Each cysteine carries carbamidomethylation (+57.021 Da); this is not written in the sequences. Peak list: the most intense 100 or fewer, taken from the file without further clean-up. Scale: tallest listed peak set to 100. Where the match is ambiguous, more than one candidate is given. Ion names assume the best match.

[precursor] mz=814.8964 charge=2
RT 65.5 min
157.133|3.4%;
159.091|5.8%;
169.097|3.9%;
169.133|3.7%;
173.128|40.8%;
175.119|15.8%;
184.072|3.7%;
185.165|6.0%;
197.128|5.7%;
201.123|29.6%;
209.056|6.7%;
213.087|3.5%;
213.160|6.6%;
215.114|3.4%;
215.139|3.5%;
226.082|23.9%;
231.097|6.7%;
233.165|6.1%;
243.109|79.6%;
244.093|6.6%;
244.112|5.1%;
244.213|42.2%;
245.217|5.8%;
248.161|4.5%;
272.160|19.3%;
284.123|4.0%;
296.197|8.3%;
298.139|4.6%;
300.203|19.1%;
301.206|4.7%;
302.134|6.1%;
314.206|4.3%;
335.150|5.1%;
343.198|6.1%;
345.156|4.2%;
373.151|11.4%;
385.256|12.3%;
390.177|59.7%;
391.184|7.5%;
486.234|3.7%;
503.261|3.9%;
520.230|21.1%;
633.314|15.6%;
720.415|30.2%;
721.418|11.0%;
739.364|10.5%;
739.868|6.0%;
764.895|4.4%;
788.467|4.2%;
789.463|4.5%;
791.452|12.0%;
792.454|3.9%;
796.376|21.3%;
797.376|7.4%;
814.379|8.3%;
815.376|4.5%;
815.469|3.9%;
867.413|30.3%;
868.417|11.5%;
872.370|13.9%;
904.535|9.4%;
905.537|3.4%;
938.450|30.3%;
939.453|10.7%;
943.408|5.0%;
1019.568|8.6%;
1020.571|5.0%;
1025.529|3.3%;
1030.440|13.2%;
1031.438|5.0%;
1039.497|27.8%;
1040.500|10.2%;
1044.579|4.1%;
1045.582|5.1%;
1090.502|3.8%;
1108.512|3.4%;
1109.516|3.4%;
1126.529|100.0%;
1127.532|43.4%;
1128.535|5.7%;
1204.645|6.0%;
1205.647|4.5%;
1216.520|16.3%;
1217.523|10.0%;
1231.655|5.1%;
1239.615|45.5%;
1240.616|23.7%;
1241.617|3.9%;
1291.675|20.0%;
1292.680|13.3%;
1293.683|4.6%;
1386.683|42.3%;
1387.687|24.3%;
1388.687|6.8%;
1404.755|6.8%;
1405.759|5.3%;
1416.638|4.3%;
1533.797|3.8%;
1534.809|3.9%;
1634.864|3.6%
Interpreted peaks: y1 (175.119); y2 (335.150); y4 (520.230); y5 (633.314); y6 (796.376); y7 (867.413); y8 (938.450); y9 (1039.497); y10 (1126.529); y11 (1239.615); y12 (1386.683); b2 (243.109); b3 (390.177); b4 (503.261); y10-18 (1108.512); b2-17 (226.082); b3-17 (373.151); b4-17 (486.234); a2 (215.114); b2 isotope (244.112); b3 isotope (391.184); y6 isotope (797.376); y7 isotope (868.417); y8 isotope (939.453); y9 isotope (1040.500); y10-18 isotope (1109.516); y10 isotope (1127.532); y10 2nd isotope (1128.535); y11 isotope (1240.616); y11 2nd isotope (1241.617); y12 isotope (1387.687); y12 2nd isotope (1388.687)
Proposed peptide: NQFISTAAYLGQCR (99%)
Mods: only the fixed ones | Explained intensity: 55% | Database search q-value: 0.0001 | Measured neutral mass: 1627.778 Da
Likely co-fragmented peptide: SLAAYTEATEISNADLAPTHPIR (3+, m/z 814.42): b2 (201.123); b3 (272.160); b4 (343.198); y3 (385.256); y6 (720.415); y7 (791.452); y8 (904.535); y9 (1019.568); y11 (1204.645); y12 (1291.675); y13 (1404.755); y14 (1533.797)

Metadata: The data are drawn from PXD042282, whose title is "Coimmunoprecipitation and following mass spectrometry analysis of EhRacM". Species: Entamoeba histolytica HM-1:IMSS. Sample details: strain: HM-1:IMSS; material: trophozoites; genotype: empty vector (pEhEx-HA mock); treatment: DSP crosslinking; medium: BIS medium; extract: anti-HA co-immunoprecipitation eluate. Digest: trypsin. Which instrument? Orbitrap Fusion Lumos.